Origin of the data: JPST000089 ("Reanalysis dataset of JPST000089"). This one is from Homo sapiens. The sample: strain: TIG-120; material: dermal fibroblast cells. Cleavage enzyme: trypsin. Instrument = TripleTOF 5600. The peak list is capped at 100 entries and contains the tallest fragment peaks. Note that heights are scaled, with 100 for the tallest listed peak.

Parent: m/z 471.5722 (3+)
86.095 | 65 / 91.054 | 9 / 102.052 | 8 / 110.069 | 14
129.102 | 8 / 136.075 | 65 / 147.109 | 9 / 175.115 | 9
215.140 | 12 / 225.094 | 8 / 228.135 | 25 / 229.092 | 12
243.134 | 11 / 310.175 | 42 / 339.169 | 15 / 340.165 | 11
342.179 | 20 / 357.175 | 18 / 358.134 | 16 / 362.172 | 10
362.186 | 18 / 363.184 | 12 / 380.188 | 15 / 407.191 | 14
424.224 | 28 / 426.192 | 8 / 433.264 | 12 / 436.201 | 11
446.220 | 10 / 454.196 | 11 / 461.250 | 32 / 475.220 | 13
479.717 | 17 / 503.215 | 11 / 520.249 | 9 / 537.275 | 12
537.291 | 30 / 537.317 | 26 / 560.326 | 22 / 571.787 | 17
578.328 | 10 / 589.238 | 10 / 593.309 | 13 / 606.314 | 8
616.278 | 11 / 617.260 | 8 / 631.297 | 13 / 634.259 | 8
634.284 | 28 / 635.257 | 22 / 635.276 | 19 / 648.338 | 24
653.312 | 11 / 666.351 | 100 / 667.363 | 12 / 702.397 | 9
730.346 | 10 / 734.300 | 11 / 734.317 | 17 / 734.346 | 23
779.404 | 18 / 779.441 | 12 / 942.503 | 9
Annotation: 86.095 imm. L/I | 129.102 y1-H2O+ | 136.075 imm. Y | 215.140 int(LE-CO) | 228.135 b2+ | 243.134 int(LE) | 310.175 y2+ | 342.179 b3+ | 407.191 y3-NH3+ | 424.224 y3+ | 454.196 b4-NH3+ | 537.317 y4+ | 593.309 y9++ | 616.278 b5-H2O+ | 617.260 b5-NH3+ | 634.284 b5+ | 648.338 y5-H2O+ | 666.351 y5+ | 730.346 b6-NH3+ | 779.441 y6+ | 942.503 y7+
Candidate sequences:
1) LNNEYLELNYK (confident)
Modifications: none
Precursor error: -2.5 ppm
Explained intensity: 48%
Backbone bonds with an ion: 8 of 10
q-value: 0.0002